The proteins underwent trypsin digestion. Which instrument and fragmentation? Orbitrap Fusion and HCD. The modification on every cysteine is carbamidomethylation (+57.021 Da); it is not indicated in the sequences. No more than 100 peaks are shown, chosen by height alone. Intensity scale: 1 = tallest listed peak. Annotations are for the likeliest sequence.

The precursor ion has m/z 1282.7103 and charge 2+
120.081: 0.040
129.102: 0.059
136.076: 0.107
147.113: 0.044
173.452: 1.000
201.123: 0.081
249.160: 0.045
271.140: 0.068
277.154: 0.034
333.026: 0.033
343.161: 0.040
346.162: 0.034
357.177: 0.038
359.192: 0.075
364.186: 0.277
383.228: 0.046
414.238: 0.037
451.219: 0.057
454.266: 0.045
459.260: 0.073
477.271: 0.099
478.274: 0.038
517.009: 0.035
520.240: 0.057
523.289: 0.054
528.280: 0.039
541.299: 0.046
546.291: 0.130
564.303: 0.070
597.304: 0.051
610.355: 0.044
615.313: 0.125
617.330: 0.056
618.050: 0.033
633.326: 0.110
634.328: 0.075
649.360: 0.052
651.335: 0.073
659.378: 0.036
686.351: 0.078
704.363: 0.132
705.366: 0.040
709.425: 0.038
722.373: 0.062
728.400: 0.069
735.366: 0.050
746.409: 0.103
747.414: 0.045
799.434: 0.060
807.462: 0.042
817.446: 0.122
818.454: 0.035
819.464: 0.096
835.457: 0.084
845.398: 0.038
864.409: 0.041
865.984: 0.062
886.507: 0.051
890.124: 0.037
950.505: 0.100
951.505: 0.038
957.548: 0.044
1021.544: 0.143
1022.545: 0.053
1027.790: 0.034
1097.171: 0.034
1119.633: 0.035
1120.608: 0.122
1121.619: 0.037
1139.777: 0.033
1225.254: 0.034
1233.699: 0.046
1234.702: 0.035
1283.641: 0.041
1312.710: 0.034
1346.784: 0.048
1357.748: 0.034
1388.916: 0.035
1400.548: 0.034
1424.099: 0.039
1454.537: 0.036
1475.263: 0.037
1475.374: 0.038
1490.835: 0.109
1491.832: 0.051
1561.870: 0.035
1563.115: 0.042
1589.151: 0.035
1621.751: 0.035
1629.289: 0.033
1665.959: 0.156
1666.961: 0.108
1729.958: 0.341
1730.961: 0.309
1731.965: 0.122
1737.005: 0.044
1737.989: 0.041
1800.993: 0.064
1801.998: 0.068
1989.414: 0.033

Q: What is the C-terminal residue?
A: Lysine, written K.

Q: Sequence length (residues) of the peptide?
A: It has 25 residues.

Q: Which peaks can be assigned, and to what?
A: y1 +K 147.113 | y5 649.360 | y7 +GI 819.464 | y8 +M 950.505 | y9 +A 1021.544 | y10 +V 1120.608 | y11 +I 1233.699 | y12 +L 1346.784 | y14 +GS 1490.835 | y15 +A 1561.870 | y17 +PA 1729.958 | y18 +A 1800.993 | y19²⁺ +L 957.548 | b2 +SL 201.123 | b3 +Y 364.186 | b4 +I 477.271 | b5 +S 564.303 | b6 +S 651.335 | b8 +LA 835.457 | y1-H2O 129.102 | y8-CH4SO 886.507 | y17-CH4SO 1665.959 | y18-CH4SO 1737.005 | b4-H2O 459.260 | b5-H2O 546.291 | b6-H2O 633.326 | b7-H2O 746.409 | b8-H2O 817.446 | a8 807.462 | internal SSLA 359.192 | internal YISS 451.219 | Y immonium 136.076 | b4 iso1 478.274 | b6-H2O iso1 634.328 | b7-H2O iso1 747.414 | b8-H2O iso1 818.454 | y8 iso1 951.505 | y9 iso1 1022.545 | y10 iso1 1121.619 | y11 iso1 1234.702 | y14 iso1 1491.832 | y17-CH4SO iso1 1666.961 | y17 iso1 1730.961 | y17 iso2 1731.965 | y18 iso1 1801.998

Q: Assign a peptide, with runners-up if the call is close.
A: SLYISSLAPAAGSLIVAMGIM[+15.9949]ELLK - high, 99%

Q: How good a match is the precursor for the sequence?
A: We calculate m/z 1282.7075, so the error is +2.2 ppm.

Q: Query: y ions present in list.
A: y1, y5, y7, y8, y9, y10, y11, y12, y14, y15, y17, y18 and y19.

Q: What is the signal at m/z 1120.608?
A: m/z 1120.608 is y10: the last 10 residues (VAMGIMELLK), charge 1+.